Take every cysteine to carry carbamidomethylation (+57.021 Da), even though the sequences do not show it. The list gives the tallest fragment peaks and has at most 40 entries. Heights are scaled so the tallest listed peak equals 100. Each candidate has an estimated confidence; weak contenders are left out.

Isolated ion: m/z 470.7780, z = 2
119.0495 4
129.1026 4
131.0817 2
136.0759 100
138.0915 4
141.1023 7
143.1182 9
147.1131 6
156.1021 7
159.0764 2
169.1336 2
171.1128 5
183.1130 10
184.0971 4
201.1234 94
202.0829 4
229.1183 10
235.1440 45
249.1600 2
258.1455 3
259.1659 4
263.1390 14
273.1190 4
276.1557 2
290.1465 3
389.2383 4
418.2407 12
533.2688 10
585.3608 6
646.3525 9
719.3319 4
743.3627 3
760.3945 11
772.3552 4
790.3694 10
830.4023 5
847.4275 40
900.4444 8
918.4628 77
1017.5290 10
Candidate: QNLPVLEK
Reliability: 90%
Mods: none; Elemental formula: C42H73N11O13; Theoretical neutral mass: 939.5389 Da; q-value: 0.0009; Precursor neutral mass: 939.541 Da; Order not shown by the fragments: Q1-L3, P4-V5
Peak identities: [(147.1131, "y1"), (276.1557, "y2"), (389.2383, "y3"), (585.3608, "y5"), (129.1026, "y1-H2O"), (258.1455, "y2-H2O")]

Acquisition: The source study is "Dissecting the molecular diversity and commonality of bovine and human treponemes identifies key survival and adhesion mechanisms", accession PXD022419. Sample details: organism: Treponema pedis; material: cell pellet. The peptides result from digestion with trypsin. The mass spectrometer was Q Exactive.